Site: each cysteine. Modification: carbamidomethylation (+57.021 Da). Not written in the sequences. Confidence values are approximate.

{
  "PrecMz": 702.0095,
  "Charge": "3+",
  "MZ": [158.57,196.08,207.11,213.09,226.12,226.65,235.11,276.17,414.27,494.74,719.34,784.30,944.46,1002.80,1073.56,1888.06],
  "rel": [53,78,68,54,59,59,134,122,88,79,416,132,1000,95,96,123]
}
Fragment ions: 207.11 = internal SF-28, 213.09 = b2-18, 226.12 = y3^2, 235.11 = internal SF, 276.17 = internal FK, 719.34 = y6, 944.46 = y8
Candidate: ETSYGLSFFKPQPGNFER
Estimated probability: 60%
Measured neutral mass: 2103.007 Da

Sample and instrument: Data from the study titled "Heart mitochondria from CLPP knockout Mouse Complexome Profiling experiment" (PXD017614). Origin (species): Mus musculus. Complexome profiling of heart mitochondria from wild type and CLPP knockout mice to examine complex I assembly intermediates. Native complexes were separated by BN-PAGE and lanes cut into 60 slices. Sample details: material: heart mitochondria; extract: digitonin, BN-PAGE gel slices. Protease used: trypsin. Instrument: Q Exactive. Multiply charged fragments may be listed at their singly charged m/z, since the data were charge-deconvoluted.